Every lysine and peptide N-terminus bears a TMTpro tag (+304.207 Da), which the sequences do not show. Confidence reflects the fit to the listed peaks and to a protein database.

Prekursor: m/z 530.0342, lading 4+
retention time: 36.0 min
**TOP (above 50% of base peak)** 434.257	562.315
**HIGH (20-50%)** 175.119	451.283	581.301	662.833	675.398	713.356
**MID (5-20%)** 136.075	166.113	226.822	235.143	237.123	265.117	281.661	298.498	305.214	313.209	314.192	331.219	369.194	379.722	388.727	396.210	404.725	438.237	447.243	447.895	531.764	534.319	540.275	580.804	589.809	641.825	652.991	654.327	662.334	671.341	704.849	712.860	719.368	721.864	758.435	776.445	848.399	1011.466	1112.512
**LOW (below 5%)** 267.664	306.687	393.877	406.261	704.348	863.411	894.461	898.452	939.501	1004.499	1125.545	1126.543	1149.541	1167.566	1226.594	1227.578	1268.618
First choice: EQITYVADRPGHDRR
Confidence: almost certain
Runners-up: n/a
Formula: C84[13C]7H146N28[15N]2O28
Theoretical neutral mass: 2116.1098 Da
Error: -1.0 ppm
Share of listed intensity explained: 75%
Precursor neutral mass: 2116.108 Da
Ions assigned: {"136.075": "immonium Y", "166.113": "y2²⁺", "175.119": "y1", "237.123": "internal TY-CO", "265.117": "internal TY", "298.498": "y7³⁺", "305.214": "intact tag", "313.209": "y2-H2O", "314.192": "y2-NH3", "331.219": "y2", "369.194": "y6²⁺", "406.261": "a1", "434.257": "b1", "438.237": "y7-H2O²⁺", "447.243": "y7²⁺", "447.895": "y11³⁺", "531.764": "y9-NH3²⁺", "534.319": "a2", "540.275": "y9²⁺", "562.315": "b2", "580.804": "y10-H2O²⁺", "581.301": "y10-NH3²⁺", "589.809": "y10²⁺", "662.334": "y11-H2O²⁺", "662.833": "y11-NH3²⁺", "671.341": "y11²⁺", "675.398": "b3", "712.860": "y12-H2O²⁺", "713.356": "y12-NH3²⁺", "719.368": "y6-H2O", "721.864": "y12²⁺", "758.435": "b4-H2O", "776.445": "b4", "939.501": "b5"}

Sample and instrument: Proteins were subjected to digestion with trypsin. Source instrument: Orbitrap Fusion Lumos.